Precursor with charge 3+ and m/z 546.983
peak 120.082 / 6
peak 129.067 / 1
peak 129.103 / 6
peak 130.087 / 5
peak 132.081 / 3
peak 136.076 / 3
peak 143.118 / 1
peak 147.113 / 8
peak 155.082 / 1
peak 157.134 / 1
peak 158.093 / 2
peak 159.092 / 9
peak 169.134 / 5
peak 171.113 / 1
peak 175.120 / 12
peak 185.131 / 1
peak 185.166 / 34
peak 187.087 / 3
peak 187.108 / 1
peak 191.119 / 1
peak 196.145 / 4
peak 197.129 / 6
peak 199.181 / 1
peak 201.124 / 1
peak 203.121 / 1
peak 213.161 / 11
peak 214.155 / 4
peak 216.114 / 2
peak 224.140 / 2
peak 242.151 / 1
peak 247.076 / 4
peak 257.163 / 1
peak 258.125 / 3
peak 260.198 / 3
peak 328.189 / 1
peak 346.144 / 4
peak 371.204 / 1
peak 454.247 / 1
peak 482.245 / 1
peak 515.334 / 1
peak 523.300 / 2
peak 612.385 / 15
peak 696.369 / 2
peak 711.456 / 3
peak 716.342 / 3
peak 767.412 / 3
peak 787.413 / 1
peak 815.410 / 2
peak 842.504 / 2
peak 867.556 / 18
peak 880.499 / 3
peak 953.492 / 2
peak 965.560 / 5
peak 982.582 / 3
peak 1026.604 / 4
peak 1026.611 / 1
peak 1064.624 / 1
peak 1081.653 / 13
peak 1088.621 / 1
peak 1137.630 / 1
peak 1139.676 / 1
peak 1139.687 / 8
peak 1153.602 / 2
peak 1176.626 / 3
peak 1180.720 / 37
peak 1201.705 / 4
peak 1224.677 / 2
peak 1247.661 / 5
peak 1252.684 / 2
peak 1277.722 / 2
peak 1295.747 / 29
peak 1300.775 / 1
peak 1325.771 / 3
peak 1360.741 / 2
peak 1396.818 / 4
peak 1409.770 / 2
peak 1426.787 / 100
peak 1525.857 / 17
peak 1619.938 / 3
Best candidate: LVMDVVDRVPGLAVR
Match confidence: 0.99
Formula: C72H127N21O20S; Theoretical neutral mass: 1637.9287 Da; Intensity explained: 71%; Cleavages seen: 11 of 14; Measured neutral mass: 1637.927 Da
Labelled peaks: internal GL-CO at 143.118, internal PG at 155.082, internal LA-CO at 157.134, y1-NH3+ at 158.093, internal VP-CO at 169.134, internal GL at 171.113, y1+ at 175.120, internal LA at 185.131, a2+ at 185.166, internal VP at 197.129, b2+ at 213.161, internal GLA at 242.151, internal MD at 247.076, y2-NH3+ at 257.163, internal VMD at 346.144, internal VDR at 371.204, y5+ at 515.334, y6+ at 612.385, y7+ at 711.456, y8+ at 867.556, y9-NH3+ at 965.560, y9+ at 982.582, y10-NH3+ at 1064.624, y10+ at 1081.653, y11+ at 1180.720, y12+ at 1295.747, y13-NH3+ at 1409.770, y13+ at 1426.787, y14+ at 1525.857

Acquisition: The biological source of the sample is Streptomyces rimosus subsp. rimosus. Glass-bead lysis in ammonium bicarbonate, trifluoroethanol, DTT/iodoacetamide, trypsin digestion, SepPak cleanup; nanoLC C18 67 min gradient on Q Exactive Plus, data-dependent top 10 HCD; MaxQuant label-free quantification. The protease here was trypsin. Note that fragments of known charge are reported as if singly charged.